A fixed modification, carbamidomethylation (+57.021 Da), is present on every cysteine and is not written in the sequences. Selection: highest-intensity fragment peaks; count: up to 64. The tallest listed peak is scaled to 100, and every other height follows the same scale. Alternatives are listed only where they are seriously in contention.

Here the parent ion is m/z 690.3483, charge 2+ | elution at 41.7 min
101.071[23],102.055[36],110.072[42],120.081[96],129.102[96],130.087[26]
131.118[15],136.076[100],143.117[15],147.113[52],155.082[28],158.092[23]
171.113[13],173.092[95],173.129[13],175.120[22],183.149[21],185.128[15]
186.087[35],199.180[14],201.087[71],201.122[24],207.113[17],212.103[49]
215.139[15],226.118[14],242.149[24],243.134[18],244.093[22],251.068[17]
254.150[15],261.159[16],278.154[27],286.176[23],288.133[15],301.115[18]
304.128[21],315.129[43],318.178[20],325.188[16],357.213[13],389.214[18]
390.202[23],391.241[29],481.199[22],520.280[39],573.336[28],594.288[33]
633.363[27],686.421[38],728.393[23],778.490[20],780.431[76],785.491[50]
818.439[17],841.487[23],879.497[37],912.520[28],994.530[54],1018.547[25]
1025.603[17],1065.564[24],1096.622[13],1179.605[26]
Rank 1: AENADVFIELMK
Match confidence: 99%
PTMs: none
Chemical formula: C61H98N14O20S
Calculated mass: 1378.6803 Da
Mass error: +1.3 ppm
Share of listed intensity explained: 46%
Bonds covered: 10 of 11
Precursor neutral mass: 1378.682 Da
Order not shown by the fragments: A1-E2
Fragment assignments: {"immonium F": 120.081, "y1-18": 129.102, "a2": 173.092, "y6": 780.431, "b2": 201.087, "y8": 994.530, "y1": 147.113, "b3": 315.129, "y4": 520.280, "y7": 879.497, "immonium E": 102.055, "y3": 391.241, "y5": 633.363, "y2": 278.154, "y1-17": 130.087, "y10": 1179.605, "y9": 1065.564, "internal FIE": 390.202, "internal NAD": 301.115}

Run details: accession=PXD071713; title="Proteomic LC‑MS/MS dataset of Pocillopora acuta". Material from Pocillopora acuta was analysed. Sample conditions: material: whole larvae (pool of 10); time: planula larva. Digestion of the proteins employed trypsin. Mass spectrometer Q Exactive HF, fragmentation HCD.